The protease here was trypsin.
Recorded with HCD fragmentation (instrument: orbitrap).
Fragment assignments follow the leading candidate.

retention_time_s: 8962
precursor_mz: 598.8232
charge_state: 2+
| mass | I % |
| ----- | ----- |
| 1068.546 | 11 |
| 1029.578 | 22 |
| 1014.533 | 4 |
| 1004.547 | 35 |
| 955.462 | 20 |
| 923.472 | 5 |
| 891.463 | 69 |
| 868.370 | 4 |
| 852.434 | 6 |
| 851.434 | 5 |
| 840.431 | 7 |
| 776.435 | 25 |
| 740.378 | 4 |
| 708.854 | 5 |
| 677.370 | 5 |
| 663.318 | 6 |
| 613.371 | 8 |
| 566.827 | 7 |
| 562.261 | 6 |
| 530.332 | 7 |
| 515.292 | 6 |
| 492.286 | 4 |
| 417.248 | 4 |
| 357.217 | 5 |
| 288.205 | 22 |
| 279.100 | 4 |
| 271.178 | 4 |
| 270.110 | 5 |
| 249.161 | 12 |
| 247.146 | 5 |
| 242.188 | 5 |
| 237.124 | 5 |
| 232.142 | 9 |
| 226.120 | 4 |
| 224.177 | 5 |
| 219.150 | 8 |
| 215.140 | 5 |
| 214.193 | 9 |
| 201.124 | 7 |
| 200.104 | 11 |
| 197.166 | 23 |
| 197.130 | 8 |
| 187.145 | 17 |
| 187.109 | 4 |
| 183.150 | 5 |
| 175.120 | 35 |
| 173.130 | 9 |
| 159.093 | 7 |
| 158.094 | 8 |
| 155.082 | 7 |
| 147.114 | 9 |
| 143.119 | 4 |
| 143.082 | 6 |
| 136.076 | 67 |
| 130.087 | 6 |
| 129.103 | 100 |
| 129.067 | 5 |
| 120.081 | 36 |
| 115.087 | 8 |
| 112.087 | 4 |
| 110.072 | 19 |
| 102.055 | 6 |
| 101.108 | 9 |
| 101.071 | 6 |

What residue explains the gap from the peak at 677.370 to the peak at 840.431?
The gap amounts to 163.061; the matching residue is tyrosine (Y) at residue mass 163.063.

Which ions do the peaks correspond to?
175.120,y1 +R
288.205,y2 +L
417.248,y3 +E
677.370,y5 +IM(+15.99)
840.431,y6 +Y
955.462,y7 +D
1068.546,y8 +L
242.188,b2 +KL
357.217,b3 +D
158.094,y1-17
271.178,y2-17
613.371,y5-64
776.435,y6-64
891.463,y7-64
1004.547,y8-64
224.177,b2-18
101.108,a1
214.193,a2
566.827,parent-64(2+)
102.055,immonium E
112.087,immonium R-17
136.076,immonium Y

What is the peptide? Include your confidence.
KLDYIM(+15.99)ELR
ID confidence: confident
Lower-ranked matches: -